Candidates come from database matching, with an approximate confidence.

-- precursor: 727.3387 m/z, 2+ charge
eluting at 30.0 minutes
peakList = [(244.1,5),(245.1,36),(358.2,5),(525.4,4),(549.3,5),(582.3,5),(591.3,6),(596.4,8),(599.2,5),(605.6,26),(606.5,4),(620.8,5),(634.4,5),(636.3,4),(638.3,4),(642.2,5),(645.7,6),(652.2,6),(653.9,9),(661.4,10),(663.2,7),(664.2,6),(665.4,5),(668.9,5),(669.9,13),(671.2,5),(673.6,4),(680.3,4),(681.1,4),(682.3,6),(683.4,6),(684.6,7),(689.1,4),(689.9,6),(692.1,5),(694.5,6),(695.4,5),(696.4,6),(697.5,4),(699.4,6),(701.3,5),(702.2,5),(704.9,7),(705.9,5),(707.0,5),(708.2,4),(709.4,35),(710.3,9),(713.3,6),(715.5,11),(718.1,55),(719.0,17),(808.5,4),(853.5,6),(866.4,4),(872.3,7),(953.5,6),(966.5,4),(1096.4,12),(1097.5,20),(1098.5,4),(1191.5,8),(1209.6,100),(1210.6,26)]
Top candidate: DQLGSSFHSHLPE (moderate, 65%); alternatively NELGSSFHSHLPE (very weak, 30%)
Annotation for the first candidate: 244.1 [b2] | 245.1 [y2] | 358.2 [y3] | 582.3 [y5] | 596.4 [b11-H2O(2+)] | 605.6 [b11(2+) or y11(2+)] | 653.9 [b12(2+)] | 669.9 [y12(2+)] | 701.3 [y6-H2O] | 718.1 [parent-H2O(2+)] | 866.4 [y7] | 872.3 [b8] | 953.5 [y8] | 1096.4 [b10] | 1097.5 [y10] | 1098.5 [y10 iso1] | 1191.5 [b11-H2O] | 1209.6 [b11] | 1210.6 [y11]

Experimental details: Instrument: Orbitrap Fusion ETD (fragmentation by CID). Fragment tolerance: 0.5 m/z. Source: synthetic peptides.